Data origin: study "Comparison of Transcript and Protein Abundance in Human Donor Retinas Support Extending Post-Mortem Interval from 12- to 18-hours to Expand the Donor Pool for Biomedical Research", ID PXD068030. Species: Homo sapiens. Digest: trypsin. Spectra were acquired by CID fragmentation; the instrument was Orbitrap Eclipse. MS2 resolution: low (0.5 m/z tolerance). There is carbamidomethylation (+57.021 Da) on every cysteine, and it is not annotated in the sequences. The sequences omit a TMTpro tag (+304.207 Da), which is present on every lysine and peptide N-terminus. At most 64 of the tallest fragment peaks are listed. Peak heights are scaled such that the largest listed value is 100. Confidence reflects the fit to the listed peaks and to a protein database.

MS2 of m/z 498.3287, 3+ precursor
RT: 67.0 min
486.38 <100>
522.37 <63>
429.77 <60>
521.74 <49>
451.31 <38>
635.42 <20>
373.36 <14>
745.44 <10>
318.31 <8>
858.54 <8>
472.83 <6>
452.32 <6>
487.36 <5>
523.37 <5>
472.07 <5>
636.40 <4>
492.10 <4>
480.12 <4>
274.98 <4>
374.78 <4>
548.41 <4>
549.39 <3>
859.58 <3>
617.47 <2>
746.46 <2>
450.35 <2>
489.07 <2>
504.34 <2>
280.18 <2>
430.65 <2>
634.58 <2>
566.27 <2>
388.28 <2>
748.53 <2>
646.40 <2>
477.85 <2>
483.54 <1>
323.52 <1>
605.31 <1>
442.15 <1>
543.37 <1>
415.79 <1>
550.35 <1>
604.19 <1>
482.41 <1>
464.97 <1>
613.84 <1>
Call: NLNVILAK, 99%
Mods: only the fixed ones
Chemical formula: C56[13C]14H123N13[15N]4O17
Theoretical neutral mass: 1491.9634 Da
Source protein: Alpha-2-macroglobulin receptor-associated protein (LRPAP1, P30533)
Location: 114-121
Observed mass: 1491.964 Da
Order not shown by the fragments: N1-V4
What each peak is: 318.31 -> y3++, 373.36 -> b4++, 374.78 -> y4++, 429.77 -> b5++, 451.31 -> y1+, 452.32 -> y1+ 13C, 486.38 -> b6++, 521.74 -> b7++, 522.37 -> y2+, 523.37 -> y2+ 13C, 617.47 -> y3-H2O+, 635.42 -> y3+, 636.40 -> y3+ 13C, 745.44 -> b4+, 746.46 -> b4+ 13C, 748.53 -> y4+, 858.54 -> b5+, 859.58 -> b5+ 13C